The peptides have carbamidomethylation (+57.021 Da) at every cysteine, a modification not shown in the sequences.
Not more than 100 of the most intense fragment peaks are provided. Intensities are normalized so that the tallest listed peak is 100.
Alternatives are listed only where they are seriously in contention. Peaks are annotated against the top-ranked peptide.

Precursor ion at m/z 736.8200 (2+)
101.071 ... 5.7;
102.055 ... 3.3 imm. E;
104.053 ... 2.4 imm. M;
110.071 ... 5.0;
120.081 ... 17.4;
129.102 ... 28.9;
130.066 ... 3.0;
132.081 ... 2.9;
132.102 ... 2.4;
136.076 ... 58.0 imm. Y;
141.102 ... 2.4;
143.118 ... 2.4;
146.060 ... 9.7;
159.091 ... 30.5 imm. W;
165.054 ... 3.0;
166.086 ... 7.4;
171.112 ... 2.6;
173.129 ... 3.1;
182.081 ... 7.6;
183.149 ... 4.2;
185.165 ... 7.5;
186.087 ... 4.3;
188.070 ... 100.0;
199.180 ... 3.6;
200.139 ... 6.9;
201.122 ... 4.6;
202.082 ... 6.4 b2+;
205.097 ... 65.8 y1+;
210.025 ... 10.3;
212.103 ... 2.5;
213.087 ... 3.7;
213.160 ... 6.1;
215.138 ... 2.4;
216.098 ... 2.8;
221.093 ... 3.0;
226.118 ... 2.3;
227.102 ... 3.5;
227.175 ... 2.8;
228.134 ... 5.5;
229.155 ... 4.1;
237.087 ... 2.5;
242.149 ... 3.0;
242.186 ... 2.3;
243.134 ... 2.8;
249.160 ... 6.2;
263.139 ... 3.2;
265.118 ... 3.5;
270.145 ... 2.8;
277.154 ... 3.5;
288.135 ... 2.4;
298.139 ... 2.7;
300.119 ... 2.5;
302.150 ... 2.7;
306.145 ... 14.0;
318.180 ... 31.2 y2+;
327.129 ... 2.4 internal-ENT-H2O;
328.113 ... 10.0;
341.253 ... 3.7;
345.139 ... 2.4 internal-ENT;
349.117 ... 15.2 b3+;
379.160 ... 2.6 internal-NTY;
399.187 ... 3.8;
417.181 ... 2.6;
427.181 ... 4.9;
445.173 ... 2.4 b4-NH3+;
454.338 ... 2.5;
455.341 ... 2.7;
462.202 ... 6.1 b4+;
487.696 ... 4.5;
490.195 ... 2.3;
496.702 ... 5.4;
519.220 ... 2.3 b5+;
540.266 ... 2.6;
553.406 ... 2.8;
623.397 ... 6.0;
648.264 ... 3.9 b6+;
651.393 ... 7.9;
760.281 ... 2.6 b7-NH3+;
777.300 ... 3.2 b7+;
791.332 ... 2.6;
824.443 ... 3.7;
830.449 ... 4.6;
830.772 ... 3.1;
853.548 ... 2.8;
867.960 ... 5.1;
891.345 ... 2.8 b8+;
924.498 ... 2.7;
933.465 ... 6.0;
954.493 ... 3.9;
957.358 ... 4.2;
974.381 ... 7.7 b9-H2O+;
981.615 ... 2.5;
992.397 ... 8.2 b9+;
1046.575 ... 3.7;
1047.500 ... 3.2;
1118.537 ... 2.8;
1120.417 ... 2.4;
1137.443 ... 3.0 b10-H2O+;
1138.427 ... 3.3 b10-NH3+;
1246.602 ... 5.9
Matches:
#1 SNM[Oxidation]LGEENTYLW (high)
PTMs: oxidation on M3; Calculated mass: 1471.6289 Da; Precursor mass error: -2.4 ppm; Protein's organism: Homo sapiens; Precursor neutral mass: 1471.625 Da; Stretches of unproven order: S1-N2

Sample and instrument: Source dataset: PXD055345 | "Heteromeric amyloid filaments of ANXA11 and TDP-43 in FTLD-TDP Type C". Sample origin: Homo sapiens. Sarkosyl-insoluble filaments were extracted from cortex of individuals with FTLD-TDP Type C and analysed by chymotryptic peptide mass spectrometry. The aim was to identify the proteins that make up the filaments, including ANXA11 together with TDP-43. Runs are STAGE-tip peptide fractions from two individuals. The sample: material: prefrontal cortex, sarkosyl-insoluble filament extract; clinical group: FTLD-TDP type C; extract: sarkosyl-insoluble, chymotrypsin digest; fraction: 2. Proteins were cut into peptides with chymotrypsin. The mass spectrometer used was Q Exactive Plus, with HCD as the fragmentation method.